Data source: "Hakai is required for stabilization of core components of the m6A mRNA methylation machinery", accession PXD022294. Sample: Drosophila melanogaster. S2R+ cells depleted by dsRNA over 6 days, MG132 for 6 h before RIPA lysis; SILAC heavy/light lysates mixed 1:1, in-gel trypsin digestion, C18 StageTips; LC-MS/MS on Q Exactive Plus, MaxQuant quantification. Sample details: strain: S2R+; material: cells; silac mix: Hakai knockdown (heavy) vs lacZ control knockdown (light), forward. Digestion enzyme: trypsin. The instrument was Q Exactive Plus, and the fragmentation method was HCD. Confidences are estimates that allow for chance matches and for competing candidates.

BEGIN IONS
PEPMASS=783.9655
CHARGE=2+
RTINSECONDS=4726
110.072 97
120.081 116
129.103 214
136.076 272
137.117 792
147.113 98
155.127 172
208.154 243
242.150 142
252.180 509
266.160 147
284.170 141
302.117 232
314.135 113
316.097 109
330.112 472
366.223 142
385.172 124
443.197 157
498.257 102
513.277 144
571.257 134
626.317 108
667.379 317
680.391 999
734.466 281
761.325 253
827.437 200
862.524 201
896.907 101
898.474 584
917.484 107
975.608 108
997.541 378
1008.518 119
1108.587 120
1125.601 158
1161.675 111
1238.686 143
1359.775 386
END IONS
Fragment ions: 155.127 y1, 252.180 y2, 366.223 y3, 734.466 y7, 862.524 y8, 975.608 y9, 1161.675 y11, 1359.775 y13, 680.391 y13(2+), 208.154 b2, 137.117 y1-H2O, 314.135 int. PTD, 385.172 int. PTDA, 498.257 int. PTDAL, 626.317 int. PTDALQ
Likeliest peptide: AK(+8)PTDALQGVVLNPK(+8)
Match confidence: 99%
Formula: C57[13C]12H119N15[15N]4O21
Error: +3.4 ppm
Share of listed intensity explained: 47%
Bonds covered: 8 of 14
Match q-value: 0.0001
From protein: ATPase family AAA domain-containing protein 3A homolog (bor, Q9VEX6)
Protein positions: 315-329
Organism: Drosophila melanogaster
Residues whose order the peaks leave open: A1-K2, P3-T4, D5-A6, G9-L12